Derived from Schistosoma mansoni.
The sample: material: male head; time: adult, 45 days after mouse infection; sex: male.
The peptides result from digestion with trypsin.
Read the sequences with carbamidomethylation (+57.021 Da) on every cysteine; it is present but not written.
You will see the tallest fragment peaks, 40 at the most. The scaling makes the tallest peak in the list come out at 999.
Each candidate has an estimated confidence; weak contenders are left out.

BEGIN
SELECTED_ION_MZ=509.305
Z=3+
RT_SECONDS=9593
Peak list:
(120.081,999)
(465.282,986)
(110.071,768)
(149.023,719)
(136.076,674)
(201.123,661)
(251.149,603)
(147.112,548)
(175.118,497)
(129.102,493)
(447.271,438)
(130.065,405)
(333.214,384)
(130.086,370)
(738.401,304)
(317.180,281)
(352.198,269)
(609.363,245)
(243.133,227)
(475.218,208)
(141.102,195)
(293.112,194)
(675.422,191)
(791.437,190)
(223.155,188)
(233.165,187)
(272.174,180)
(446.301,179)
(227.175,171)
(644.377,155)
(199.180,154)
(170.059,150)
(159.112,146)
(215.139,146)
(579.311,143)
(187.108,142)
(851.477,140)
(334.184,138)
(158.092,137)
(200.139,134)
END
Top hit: HLTLPLLEYISVK 0.99
Mods: none | Monoisotopic mass: 1524.8916 Da | Intensity explained: 66% | Bonds covered: 9 of 12 | Protein: Eukaryotic translation initiation factor 3 subunit E (A0A3Q0KTK9) | Position in protein: 17-29 | Taxon: Schistosoma mansoni | Order not shown by the fragments: H1-L2, P5-L6, S11-V12
Matched peaks:
y1 +K	147.112
y3 +SV	333.214
y4 +I	446.301
y5 +Y	609.363
y6 +E	738.401
y7 +L	851.477
b2 +HL	251.149
b3 +T	352.198
b4 +L	465.282
b6 +PL	675.422
y1-H2O	129.102
y1-NH3	130.086
y4-NH3^2+	215.139
b3-H2O	334.184
b4-H2O	447.271
a2	223.155
internal-SV-CO	159.112
internal-SV	187.108
internal-LL-CO	199.180
internal-IS	201.123
internal-LL	227.175
internal-LE	243.133
internal-EY	293.112
imm H	110.071
imm Y	136.076